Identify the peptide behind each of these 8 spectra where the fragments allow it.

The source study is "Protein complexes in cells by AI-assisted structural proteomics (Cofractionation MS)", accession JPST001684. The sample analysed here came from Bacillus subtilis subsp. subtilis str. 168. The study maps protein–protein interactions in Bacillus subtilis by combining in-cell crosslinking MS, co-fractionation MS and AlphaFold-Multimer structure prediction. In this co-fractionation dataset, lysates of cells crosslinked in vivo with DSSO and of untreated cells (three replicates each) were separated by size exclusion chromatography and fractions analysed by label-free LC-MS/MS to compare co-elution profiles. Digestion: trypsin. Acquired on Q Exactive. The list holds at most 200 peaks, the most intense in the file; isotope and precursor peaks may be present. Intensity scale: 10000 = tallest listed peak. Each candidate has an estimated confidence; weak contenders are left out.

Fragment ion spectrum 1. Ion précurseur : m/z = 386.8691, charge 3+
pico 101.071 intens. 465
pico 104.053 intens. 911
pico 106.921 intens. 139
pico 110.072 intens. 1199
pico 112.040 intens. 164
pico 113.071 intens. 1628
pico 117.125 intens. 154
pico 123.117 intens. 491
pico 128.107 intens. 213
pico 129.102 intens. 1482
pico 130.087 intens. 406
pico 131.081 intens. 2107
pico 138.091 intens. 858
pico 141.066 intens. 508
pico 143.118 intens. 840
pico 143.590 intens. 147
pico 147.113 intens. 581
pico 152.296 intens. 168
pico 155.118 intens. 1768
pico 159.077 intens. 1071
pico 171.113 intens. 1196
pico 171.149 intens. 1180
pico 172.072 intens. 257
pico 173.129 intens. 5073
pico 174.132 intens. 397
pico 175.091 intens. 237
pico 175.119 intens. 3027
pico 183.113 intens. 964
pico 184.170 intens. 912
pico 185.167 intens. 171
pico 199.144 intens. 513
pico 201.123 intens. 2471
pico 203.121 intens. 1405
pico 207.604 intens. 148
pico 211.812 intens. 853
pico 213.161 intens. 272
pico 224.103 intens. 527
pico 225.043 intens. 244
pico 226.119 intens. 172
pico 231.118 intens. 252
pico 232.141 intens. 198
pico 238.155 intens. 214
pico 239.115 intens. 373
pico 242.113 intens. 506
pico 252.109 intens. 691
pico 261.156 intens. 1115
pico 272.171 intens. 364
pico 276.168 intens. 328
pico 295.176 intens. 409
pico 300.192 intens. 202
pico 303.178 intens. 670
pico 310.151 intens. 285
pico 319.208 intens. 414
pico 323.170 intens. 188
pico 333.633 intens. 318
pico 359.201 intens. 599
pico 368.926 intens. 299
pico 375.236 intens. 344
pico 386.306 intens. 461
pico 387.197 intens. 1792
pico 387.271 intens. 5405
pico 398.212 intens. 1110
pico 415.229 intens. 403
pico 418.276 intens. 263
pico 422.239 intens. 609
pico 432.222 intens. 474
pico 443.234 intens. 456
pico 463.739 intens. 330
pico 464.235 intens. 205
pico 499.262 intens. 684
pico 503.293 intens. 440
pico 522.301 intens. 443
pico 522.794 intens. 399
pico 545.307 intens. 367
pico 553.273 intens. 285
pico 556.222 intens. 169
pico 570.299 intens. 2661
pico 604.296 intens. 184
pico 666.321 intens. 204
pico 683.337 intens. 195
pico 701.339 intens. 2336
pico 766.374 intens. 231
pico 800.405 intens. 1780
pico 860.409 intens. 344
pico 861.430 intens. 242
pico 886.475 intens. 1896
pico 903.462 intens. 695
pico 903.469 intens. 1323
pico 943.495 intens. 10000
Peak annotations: y1 = 147.113; y2 = 261.156; y2 2+ = 131.081; y3 = 398.212; y4 = 499.262; y5 = 570.299; y6 = 701.339; y7 = 800.405; b2 = 159.077; y1-H2O = 129.102; y1-NH3 = 130.087; y5-NH3 = 553.273; y6-H2O = 683.337; b2-H2O = 141.066; b3-H2O = 242.113; TVV internal = 300.192; ATH internal = 310.151; immonium M = 104.053; immonium H = 110.072
Plausible peptides:
1. GTTVVMATHNK (confidence 0.99)

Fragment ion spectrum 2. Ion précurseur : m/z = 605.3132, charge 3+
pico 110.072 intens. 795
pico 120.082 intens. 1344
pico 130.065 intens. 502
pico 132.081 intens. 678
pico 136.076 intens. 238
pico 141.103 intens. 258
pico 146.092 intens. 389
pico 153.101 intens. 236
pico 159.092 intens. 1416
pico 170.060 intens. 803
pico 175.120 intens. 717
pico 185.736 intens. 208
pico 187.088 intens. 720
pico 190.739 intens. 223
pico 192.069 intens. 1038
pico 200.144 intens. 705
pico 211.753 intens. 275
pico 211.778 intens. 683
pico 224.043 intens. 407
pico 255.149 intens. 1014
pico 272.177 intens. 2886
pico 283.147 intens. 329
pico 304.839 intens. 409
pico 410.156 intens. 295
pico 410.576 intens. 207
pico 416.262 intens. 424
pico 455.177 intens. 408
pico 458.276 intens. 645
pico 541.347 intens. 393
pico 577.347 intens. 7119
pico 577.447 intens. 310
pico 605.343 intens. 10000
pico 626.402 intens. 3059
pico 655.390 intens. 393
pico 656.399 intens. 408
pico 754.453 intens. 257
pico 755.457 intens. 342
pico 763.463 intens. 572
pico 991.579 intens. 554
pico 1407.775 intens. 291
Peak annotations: y1 = 175.120; y3 = 416.262; y5 = 626.402; y6 = 763.463; y8 = 991.579; a2 = 272.177; immonium H = 110.072; immonium Y = 136.076; immonium W = 159.092
Plausible peptides:
1. WITGDSYDLHPLLQR (confidence 0.45)
2. WITGDSYDLHPILQR (confidence 0.45)
Leucine and isoleucine cannot be told apart here.

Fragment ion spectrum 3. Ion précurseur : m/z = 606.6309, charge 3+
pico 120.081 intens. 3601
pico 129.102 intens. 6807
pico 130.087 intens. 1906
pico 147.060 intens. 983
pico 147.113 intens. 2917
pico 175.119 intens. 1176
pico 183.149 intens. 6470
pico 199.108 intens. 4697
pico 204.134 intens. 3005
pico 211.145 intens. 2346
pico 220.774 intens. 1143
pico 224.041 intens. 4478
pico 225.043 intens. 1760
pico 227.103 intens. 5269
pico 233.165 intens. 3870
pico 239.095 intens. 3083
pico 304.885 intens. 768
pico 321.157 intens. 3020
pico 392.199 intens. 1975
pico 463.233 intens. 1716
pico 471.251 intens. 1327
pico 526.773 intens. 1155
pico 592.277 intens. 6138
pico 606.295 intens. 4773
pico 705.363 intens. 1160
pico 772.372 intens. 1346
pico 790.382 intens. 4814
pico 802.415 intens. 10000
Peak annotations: y1 = 147.113; y2 = 321.157; y3 = 392.199; y4 = 463.233; y5 = 592.277; y6 = 705.363; y7 = 802.415; b5 = 471.251; b8 = 790.382; y1-H2O = 129.102; y1-NH3 = 130.087; b3-H2O 2+ = 120.081; b8-H2O = 772.372; PI-CO internal = 183.149; PE-CO internal = 199.108; PI internal = 211.145; PE internal = 227.103
Plausible peptides:
1. KAGVDMTSPEPIEAAC[+71.0371]K (confidence 0.90)

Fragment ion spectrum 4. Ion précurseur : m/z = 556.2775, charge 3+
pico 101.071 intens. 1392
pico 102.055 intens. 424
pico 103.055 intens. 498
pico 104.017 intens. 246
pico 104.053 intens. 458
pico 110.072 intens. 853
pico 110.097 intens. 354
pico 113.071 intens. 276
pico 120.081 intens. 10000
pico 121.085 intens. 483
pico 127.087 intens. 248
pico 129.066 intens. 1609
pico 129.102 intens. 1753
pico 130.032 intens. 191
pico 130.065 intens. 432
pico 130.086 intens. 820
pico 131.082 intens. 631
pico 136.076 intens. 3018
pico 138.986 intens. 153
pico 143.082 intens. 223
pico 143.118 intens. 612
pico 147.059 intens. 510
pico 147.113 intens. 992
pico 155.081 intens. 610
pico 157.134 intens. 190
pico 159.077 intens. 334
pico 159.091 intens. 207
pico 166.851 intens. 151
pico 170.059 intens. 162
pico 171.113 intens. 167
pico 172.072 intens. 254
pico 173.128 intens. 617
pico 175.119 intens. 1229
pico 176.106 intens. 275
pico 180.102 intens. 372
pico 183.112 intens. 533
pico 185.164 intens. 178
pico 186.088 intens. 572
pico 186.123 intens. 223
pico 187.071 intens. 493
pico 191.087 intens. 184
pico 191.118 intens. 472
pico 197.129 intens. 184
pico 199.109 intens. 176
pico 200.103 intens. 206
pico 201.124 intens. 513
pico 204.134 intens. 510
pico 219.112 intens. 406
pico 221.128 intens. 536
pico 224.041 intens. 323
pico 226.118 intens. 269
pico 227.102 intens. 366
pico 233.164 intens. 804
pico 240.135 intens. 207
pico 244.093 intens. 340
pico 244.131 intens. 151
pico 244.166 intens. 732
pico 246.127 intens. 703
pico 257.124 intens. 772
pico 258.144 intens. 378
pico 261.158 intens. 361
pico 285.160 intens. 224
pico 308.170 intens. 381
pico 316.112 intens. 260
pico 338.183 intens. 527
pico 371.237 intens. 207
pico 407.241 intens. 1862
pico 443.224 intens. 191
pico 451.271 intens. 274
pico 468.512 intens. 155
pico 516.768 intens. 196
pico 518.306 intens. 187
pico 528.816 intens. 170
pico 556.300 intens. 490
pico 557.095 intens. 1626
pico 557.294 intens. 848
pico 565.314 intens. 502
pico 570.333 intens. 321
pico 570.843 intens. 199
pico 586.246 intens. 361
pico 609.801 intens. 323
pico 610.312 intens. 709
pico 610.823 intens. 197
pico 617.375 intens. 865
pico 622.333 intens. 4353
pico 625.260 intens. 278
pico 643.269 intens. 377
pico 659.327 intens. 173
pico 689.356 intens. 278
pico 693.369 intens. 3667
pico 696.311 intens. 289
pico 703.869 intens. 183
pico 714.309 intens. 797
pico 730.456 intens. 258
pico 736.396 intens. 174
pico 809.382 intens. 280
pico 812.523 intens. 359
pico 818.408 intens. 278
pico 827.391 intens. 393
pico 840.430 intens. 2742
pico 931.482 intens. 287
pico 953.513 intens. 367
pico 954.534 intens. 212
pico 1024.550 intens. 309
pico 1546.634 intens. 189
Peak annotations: y1 = 175.119; y2 = 338.183; y3 = 451.271; y4 = 565.314; y5 = 622.333; y6 = 693.369; y7 = 840.430; y8 = 953.513; y9 = 1024.550; b2 = 129.066; b3 = 200.103; b4 = 257.124; b8 = 643.269; b9 = 714.309; b10 = 827.391; b8-H2O = 625.260; b10-H2O = 809.382; a2 = 101.071; AA internal = 143.082; GE-CO internal = 159.077; GN internal = 172.072; AGG internal = 186.088; GE internal = 187.071; FA-CO internal = 191.118; FA internal = 219.112; LF-CO internal = 233.164; GGE internal = 244.093; LF internal = 261.158; GEE internal = 316.112; immonium E = 102.055; immonium F = 120.081; immonium Y = 136.076; immonium F isotope = 121.085
Plausible peptides:
1. GAAGGEEAALFAGNLYR (confidence 0.99)

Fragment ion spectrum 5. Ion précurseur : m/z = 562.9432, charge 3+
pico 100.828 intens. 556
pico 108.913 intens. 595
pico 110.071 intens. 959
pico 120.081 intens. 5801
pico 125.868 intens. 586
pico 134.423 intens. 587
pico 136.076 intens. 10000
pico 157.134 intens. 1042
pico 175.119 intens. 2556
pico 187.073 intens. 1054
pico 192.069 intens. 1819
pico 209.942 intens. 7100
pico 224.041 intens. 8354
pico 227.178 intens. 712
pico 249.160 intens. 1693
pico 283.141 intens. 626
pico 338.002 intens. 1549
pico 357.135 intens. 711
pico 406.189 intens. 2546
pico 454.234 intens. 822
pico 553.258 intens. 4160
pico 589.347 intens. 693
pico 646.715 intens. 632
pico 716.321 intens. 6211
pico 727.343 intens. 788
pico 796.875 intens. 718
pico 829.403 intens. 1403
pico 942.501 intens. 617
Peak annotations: y1 = 175.119; y3 = 406.189; y4 = 553.258; y5 = 716.321; y6 = 829.403; y7 = 942.501; b2 = 187.073; b4-H2O = 357.135; b8-H2O = 727.343; LL internal = 227.178; immonium F = 120.081; immonium Y = 136.076
Plausible peptides:
1. EGSTLGEALLYFGC[+71.0371]R (confidence 0.90)

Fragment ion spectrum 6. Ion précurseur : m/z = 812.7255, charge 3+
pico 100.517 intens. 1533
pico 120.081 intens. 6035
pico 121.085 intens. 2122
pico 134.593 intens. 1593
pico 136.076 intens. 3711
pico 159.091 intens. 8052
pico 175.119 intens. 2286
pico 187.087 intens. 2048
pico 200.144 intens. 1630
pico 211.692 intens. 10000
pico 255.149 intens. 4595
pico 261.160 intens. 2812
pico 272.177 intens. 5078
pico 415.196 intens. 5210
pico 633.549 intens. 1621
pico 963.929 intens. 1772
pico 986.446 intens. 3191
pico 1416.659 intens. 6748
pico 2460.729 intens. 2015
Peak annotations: y1 = 175.119; y8 = 986.446; y12 = 1416.659; b3 = 415.196; a2 = 272.177; immonium F = 120.081; immonium Y = 136.076; immonium W = 159.091
Plausible peptides:
1. WLDLYESLPSFVHESQAMQR (confidence 0.60)
2. something unlisted (confidence 0.40)

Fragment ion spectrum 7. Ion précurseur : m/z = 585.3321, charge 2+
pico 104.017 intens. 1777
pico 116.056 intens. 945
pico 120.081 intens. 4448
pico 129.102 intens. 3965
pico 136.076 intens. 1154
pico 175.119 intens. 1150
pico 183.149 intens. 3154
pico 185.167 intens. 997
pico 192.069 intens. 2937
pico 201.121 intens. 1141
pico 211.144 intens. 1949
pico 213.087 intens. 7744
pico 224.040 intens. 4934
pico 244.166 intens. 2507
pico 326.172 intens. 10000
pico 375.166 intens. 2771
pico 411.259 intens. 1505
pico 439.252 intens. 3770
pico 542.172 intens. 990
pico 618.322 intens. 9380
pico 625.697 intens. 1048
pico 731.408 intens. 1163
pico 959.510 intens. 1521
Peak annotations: y2 = 244.166; y5 = 618.322; y6 = 731.408; y8 = 959.510; b2 = 211.144; b3 = 326.172; b4 = 439.252; y1-H2O = 129.102; a2 = 183.149; a4 = 411.259; PD internal = 213.087; PYN internal = 375.166; immonium Y = 136.076
Plausible peptides:
1. IPDLLPYNPK (confidence 0.99)

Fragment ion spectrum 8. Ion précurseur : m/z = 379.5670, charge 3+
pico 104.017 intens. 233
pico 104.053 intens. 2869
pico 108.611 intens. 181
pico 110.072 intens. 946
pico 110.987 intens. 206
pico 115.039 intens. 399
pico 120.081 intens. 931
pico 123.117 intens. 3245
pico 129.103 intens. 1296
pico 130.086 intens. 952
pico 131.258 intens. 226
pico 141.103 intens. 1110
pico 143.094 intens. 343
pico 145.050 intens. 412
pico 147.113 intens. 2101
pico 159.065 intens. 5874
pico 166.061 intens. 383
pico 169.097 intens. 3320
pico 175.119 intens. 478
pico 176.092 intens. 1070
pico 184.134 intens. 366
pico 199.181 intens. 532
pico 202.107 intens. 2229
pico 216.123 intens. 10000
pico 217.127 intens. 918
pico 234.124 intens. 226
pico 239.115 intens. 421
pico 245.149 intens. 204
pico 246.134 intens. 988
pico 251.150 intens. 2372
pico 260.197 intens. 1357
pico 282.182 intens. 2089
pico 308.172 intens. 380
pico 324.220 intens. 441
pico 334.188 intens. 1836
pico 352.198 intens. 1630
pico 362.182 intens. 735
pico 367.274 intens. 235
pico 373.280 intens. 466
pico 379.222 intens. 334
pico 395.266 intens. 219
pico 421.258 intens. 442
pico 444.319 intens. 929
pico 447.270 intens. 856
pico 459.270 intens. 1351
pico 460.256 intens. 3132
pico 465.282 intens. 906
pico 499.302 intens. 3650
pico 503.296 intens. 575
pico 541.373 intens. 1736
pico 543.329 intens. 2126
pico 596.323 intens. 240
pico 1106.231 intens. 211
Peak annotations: y1 = 147.113; y2 = 260.197; y3 = 373.280; y4 = 444.319; y5 = 541.373; b2 = 251.150; b3 = 352.198; b4 = 465.282; b5 = 596.323; y1-H2O = 129.103; y1-NH3 = 130.086; y9-H2O 2+ = 503.296; b3-H2O = 334.188; b4-H2O = 447.270; PAI internal = 282.182; PAII internal = 395.266; immonium M = 104.053; immonium H = 110.072
Plausible peptides:
1. IHTLMPAIIK (confidence 0.99)